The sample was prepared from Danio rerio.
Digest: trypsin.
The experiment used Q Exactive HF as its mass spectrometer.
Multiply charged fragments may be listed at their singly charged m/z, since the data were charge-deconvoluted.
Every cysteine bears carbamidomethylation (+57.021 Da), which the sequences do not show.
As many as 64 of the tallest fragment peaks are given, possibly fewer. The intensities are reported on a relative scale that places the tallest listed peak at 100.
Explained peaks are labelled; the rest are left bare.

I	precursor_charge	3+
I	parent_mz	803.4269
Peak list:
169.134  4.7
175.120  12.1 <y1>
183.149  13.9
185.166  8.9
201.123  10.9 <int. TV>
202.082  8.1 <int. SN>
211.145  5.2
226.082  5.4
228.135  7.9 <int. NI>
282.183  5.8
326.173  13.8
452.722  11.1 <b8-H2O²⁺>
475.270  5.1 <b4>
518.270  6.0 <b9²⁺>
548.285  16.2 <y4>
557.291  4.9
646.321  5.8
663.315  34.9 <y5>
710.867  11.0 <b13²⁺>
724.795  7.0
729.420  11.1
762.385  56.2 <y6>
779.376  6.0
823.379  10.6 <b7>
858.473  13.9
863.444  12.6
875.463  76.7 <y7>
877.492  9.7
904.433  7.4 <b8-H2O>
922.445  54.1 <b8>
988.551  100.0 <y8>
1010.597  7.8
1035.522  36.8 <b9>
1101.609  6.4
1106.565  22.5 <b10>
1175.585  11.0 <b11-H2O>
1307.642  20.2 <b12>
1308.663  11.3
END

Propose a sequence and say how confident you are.
[Gln->pyro-Glu]-QLLHSCTVIASNILLVDEIMR, probability 0.99